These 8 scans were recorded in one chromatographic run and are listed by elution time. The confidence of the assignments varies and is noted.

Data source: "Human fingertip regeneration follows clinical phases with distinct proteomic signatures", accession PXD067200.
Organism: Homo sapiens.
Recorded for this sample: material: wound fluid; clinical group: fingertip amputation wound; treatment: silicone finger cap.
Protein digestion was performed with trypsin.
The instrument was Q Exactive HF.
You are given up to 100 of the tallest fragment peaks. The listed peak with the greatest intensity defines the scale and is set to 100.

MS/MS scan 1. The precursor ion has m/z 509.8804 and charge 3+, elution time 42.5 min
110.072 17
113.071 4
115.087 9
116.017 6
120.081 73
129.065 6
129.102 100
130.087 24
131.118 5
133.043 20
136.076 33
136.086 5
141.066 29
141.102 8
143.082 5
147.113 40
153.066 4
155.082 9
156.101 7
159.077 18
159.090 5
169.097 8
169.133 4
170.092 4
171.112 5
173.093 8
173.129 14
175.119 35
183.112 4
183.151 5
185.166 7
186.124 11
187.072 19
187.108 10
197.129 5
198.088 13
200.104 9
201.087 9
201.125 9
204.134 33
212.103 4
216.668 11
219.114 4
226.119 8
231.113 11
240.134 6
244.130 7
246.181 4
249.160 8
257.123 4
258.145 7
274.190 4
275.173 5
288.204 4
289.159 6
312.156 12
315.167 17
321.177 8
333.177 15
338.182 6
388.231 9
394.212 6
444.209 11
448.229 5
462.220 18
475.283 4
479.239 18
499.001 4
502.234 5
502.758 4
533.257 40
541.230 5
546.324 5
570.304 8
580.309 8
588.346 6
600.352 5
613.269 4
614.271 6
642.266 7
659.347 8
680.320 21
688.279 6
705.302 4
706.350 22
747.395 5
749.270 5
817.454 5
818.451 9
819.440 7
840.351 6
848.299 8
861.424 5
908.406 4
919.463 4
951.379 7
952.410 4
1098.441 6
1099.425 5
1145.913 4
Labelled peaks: y_1 +K 147.11, y_2 +G 204.13, y_3 +E 333.18, y_4 +E 462.22, y_5 +A 533.26, y_6 +F 680.32, y_7 +C[Carbamidomethyl] 840.35, y_9 +ET[Formyl] 1098.44, b_2 +AD 187.07, b_6 688.28, y_1-H2O 129.10, y_1-NH3 130.09, y_2-H2O 186.12, y_2-NH3 187.11, y_3-H2O 315.17, y_4-H2O 444.21, y_8-H2O 951.38, b_5-H2O 541.23, a_2 159.08, imm(F) 120.08, imm(C(cam)) 133.04
Sequences that fit: {"ADDKET[Formyl]C[Carbamidomethyl]FAEEGK": "85%"}
Error: -0.1 ppm; Cleavages seen: 9 of 12; Protein's organism: Homo sapiens

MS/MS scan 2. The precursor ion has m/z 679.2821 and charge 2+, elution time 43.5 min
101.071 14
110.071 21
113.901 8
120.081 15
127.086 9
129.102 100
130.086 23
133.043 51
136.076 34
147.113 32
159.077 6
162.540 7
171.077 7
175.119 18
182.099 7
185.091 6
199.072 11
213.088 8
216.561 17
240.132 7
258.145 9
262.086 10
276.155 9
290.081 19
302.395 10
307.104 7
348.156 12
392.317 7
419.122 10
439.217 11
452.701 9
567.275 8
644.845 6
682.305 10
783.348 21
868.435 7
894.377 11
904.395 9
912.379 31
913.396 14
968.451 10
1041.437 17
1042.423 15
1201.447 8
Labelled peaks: y_1 +K 147.11, y_2 +E 276.16, y_3 +Y 439.22, y_5 +GA 567.28, y_6 +S[Formyl] 682.31, y_7 +T 783.35, y_8 +E 912.38, y_9 +E 1041.44, y_10 +C[Carbamidomethyl] 1201.45, y_1-NH3 130.09, y_2-H2O 258.15, y_8-H2O 894.38, a_2 129.10, internal-C[Carbamidomethyl]E-CO 262.09, internal-C[Carbamidomethyl]E 290.08, internal-C[Carbamidomethyl]EE 419.12, imm(C(cam)) 133.04, imm(Y) 136.08
Sequences that fit: {"GVC[Carbamidomethyl]EETS[Formyl]GAYEK": "85%"}
Error: -0.5 ppm; Cleavages seen: 9 of 11; Protein's organism: Homo sapiens

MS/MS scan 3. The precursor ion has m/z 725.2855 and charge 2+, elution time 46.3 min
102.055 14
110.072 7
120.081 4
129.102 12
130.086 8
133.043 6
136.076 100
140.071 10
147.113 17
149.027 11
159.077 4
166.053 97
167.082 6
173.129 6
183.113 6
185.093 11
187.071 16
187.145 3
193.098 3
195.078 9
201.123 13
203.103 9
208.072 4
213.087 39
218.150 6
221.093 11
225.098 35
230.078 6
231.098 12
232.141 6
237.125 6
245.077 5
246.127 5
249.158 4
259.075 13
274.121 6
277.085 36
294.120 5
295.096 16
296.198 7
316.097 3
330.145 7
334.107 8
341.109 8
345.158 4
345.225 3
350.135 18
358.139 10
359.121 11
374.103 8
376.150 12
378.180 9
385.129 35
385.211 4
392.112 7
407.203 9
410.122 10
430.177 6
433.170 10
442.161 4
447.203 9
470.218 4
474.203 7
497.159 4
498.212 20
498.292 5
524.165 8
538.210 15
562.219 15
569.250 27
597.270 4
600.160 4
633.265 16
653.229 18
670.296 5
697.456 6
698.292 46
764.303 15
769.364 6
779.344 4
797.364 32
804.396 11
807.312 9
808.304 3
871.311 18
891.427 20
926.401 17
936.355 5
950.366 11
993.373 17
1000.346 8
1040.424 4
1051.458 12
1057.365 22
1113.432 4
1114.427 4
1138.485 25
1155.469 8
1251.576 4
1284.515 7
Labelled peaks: y_1 +M[Oxidation] 166.05, y_2 +E 295.10, y_3 +D 410.12, y_4 +N 524.17, b_2 +SH 225.10, b_3 +C[Carbamidomethyl] 385.13, b_4 +I 498.21, b_5 +A 569.25, b_6 +E 698.29, b_7 +V 797.36, b_8 +E 926.40, b_10 +ND 1155.47, b_11 +E 1284.52, y_2-CH4SO 231.10, y_2-H2O 277.09, y_3-H2O 392.11, b_7-H2O 779.34, a_4 470.22, a_6 670.30, a_7 769.36, internal-END-H2O 341.11, internal-C[Carbamidomethyl]IA 345.16, internal-END 359.12, internal-C[Carbamidomethyl]IAE 474.20, imm(E) 102.06, imm(H) 110.07, imm(C(cam)) 133.04
Sequences that fit: {"SHC[Carbamidomethyl]IAEVENDEM[Oxidation]": "99%"}
Error: +1.1 ppm; Cleavages seen: 10 of 11; Protein's organism: Homo sapiens; Specificity: one end was not made by the enzyme

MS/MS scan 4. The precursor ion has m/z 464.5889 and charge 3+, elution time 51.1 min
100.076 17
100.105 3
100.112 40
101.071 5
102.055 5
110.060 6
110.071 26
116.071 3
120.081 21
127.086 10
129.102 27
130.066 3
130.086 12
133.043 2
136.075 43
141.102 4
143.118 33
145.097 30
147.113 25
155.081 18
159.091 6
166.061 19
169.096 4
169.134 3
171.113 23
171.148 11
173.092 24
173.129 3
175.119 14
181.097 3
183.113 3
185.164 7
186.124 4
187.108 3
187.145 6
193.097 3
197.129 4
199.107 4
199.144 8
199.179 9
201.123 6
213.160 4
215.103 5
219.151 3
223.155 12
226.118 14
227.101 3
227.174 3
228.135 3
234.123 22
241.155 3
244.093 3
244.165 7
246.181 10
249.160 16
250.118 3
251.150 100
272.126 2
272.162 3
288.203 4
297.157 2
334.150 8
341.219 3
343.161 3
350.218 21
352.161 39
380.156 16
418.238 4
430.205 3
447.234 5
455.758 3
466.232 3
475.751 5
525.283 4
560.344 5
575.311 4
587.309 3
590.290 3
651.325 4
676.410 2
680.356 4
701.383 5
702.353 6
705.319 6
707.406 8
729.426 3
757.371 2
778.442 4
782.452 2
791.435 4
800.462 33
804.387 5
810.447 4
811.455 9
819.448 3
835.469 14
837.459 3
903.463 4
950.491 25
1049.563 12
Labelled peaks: y_1 +K 147.11, y_2 +V 246.18, y_4 +K[Carbamidomethyl]E 560.34, y_5 +F 707.41, y_6 +A 778.44, y_7 +G 835.47, y_7^2 418.24, y_8 +D 950.49, y_8^2 475.75, y_9 +V 1049.56, y_9^2 525.28, b_2 +AT 173.09, y_1-H2O 129.10, y_1-NH3 130.09, y_4-NH3^2 272.16, b_2-H2O 155.08, b_3-H2O 226.12, a_2 145.10, internal-DGA 244.09, internal-VDG 272.13, internal-VDGA 343.16, imm(E) 102.06, imm(F) 120.08
Sequences that fit: {"ATAVVDGAFK[Carbamidomethyl]EVK": "45%", "ATAVVDGAFKE[Carbamidomethyl]VK": "30%"}
These differ only in where the modification sits.

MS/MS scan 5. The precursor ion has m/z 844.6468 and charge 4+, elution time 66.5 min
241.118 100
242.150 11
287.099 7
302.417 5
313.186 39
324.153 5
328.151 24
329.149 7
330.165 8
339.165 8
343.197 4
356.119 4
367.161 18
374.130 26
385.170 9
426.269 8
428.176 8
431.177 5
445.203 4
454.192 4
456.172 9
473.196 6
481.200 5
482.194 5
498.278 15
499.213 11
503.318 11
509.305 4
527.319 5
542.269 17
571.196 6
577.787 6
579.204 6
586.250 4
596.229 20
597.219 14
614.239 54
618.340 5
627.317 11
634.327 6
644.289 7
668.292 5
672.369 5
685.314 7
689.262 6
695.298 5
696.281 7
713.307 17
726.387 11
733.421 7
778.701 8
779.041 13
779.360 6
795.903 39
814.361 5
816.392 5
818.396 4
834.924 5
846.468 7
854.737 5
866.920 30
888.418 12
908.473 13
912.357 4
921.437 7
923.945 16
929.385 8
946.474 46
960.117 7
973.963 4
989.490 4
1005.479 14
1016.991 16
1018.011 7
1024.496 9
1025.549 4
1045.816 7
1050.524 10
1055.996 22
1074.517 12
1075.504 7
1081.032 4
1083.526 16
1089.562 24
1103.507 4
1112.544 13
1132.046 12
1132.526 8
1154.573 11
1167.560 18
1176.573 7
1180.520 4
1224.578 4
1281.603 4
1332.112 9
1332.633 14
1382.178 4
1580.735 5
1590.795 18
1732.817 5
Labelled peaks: y_5 634.33, b_4-H2O 339.17
Sequences that fit: {"TSAPEHLAGEWSLWSPC[Carbamidomethyl]SRTC[Carbamidomethyl]SAGISSRER": "30%"}

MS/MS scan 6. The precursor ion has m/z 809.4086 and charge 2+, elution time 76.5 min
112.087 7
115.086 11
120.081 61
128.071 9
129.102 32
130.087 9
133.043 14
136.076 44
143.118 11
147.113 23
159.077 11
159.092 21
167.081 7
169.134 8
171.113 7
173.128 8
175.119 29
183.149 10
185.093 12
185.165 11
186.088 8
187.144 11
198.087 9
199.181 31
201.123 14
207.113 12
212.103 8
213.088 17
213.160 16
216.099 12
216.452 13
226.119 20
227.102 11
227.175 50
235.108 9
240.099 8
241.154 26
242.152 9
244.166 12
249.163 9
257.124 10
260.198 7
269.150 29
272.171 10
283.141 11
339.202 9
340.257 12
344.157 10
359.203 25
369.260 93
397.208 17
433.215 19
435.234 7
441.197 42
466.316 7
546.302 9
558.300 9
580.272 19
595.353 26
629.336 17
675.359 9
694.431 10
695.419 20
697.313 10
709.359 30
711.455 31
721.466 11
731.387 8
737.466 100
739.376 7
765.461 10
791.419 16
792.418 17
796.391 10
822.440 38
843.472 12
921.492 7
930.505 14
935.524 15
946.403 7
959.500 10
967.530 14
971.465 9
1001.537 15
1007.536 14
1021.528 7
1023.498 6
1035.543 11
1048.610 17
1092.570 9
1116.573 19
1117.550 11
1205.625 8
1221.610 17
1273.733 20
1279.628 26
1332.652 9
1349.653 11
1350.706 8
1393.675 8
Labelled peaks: y_1 +K 147.11, y_6 675.36, y_7 +F 822.44, y_8 +V 921.49, y_9 +N 1035.54, y_11 +GE 1221.61, y_12 +Q 1349.65, b_2 +[Delta:H(2)C(2)]-LE 269.15, b_3 +Q 397.21, b_6 +GEN 697.31, b_7 +V 796.39, y_1-H2O 129.10, y_1-NH3 130.09, y_12-NH3 1332.65, a_2 241.15, imm(F) 120.08
Sequences that fit: {"[Delta:H(2)C(2)]-LEQGENVFLQATDK": "70%"}

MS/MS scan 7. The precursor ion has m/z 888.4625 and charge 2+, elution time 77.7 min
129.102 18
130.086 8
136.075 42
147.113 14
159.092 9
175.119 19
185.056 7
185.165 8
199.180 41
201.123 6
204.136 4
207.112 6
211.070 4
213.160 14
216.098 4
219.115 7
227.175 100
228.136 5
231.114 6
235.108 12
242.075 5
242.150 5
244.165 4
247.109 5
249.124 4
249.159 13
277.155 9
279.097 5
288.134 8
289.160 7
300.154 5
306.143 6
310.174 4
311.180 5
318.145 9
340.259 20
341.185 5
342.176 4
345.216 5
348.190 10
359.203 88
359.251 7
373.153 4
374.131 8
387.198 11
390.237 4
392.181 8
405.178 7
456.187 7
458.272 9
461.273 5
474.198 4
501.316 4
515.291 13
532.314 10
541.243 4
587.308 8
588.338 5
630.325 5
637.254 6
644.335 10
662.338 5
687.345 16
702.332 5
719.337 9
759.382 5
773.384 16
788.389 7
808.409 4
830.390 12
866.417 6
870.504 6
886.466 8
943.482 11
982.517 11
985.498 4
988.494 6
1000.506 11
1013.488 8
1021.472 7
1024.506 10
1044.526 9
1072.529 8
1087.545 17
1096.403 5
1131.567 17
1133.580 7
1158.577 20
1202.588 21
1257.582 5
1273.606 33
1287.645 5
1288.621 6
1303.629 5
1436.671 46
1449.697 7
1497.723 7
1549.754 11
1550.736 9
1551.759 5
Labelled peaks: y_1 +R 175.12, y_3 +PS 359.20, y_4 +V 458.27, y_5 +G 515.29, y_6 +T[Formyl] 644.34, y_7 +E 773.38, y_8 +L 886.47, y_9 +N 1000.51, y_10 +S 1087.55, y_11 +A 1158.58, y_12 +D 1273.61, y_13 +Y 1436.67, y_14 +I 1549.75, b_2 +LL 227.18, b_3 +I 340.26, y_3-NH3 342.18, b_14-NH3 1497.72, a_2 199.18, internal-NL 228.14, internal-IY-CO 249.16, internal-IY 277.16, internal-YD 279.10, internal-GVPS 341.19, internal-LIY 390.24, internal-IYD 392.18, imm(Y) 136.08
Sequences that fit: {"LLIYDASNLET[Formyl]GVPSR": "90%"}
Error: +0.2 ppm; Cleavages seen: 13 of 15; Protein's organism: Homo sapiens

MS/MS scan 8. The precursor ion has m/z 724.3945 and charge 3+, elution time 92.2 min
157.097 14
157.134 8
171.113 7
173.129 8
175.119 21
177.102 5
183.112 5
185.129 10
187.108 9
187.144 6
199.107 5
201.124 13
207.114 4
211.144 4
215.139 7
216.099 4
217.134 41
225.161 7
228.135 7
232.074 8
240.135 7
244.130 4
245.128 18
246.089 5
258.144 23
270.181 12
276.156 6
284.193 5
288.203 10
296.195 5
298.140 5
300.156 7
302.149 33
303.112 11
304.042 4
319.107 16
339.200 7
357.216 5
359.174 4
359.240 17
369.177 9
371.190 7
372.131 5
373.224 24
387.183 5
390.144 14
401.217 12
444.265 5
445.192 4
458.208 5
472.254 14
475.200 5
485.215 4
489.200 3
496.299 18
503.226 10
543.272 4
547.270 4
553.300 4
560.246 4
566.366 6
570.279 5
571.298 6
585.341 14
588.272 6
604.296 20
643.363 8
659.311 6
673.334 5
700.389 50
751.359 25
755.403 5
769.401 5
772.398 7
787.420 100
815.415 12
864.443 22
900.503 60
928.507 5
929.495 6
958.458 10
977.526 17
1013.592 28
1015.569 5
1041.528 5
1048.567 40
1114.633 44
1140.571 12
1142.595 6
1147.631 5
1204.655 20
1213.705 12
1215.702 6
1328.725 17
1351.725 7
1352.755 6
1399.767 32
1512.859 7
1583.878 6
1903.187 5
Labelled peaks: -
Sequences that fit: no peptide assigned